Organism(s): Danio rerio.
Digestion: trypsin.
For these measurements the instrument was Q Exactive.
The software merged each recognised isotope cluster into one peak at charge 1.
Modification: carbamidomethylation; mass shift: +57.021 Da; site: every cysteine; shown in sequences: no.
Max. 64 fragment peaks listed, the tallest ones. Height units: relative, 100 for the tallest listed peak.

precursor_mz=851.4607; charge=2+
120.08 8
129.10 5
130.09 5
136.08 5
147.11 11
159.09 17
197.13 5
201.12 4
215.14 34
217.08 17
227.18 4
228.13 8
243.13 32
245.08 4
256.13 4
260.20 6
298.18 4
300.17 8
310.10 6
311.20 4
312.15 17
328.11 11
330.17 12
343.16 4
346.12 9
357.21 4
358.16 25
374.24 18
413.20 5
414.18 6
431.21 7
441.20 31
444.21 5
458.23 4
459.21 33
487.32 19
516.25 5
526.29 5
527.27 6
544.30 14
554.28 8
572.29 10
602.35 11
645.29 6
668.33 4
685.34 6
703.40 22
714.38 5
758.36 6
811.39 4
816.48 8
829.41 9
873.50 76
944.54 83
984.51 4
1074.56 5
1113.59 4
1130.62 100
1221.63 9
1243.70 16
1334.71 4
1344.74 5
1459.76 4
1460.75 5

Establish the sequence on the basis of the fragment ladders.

The precursor appears at m/z 851.4607 with charge 2+; its neutral mass is 1700.907 Da.

We read the y series from the C-terminus, starting from water plus a proton (19.018):
y1 147.11: +128.09 = K
y2 260.20: +113.09 = L/I
y3 374.24: +114.04 = N
y4 487.32: +113.08 = L/I
y5 602.35: +115.03 = D
y6 703.40: +101.05 = T
y7 816.48: +113.08 = L/I
y8 873.50: +57.02 = G
y9 944.54: +71.04 = A
y10 1130.62: +186.08 = W
y11 1243.70: +113.08 = L/I
y12 1344.74: +101.04 = T
Spacing between the final y ion and MH+: 357.17 = a gap (residues unknown)

b ions read from the N-terminal end; the starting point is a proton (1.007):
b2 243.13: +242.12 = a gap, perhaps E + L/I, or K + N
b3 358.16: +115.03 = D
b4 459.21: +101.05 = T
b5 572.29: +113.08 = L/I
b6 758.36: +186.07 = W
b7 829.41: +71.05 = A

Putting the steps together: [242.12]DTLWAGLTDLNLK. This is not a full sequence. Read L as L or I.

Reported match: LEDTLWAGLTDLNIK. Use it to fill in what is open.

- LE: calculated 242.127, observed 242.12
Total: 1700.899 Da calculated, 1700.907 Da from the precursor.

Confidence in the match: firm
Fragment annotation:
- y1-18, 129.10
- y1-17, 130.09
- y1, 147.11
- W immonium, 159.09
- a2, 215.14
- internal DT, 217.08
- internal LN, 228.13
- b2, 243.13
- internal ED, 245.08
- y2, 260.20
- internal LW, 300.17
- internal EDT-18, 328.11
- a3, 330.17
- internal DLN, 343.16
- internal EDT, 346.12
- y3-17, 357.21
- b3, 358.16
- y3, 374.24
- a4, 431.21
- b4-18, 441.20
- internal TDLN, 444.21
- b4, 459.21
- y4, 487.32
- internal DTLW, 516.25
- a5, 544.30
- b5-18, 554.28
- b5, 572.29
- y5, 602.35
- y6, 703.40
- b6, 758.36
- y7, 816.48
- b7, 829.41
- y8, 873.50
- y9, 944.54
- y10-17, 1113.59
- y10, 1130.62
- y11, 1243.70
- y12, 1344.74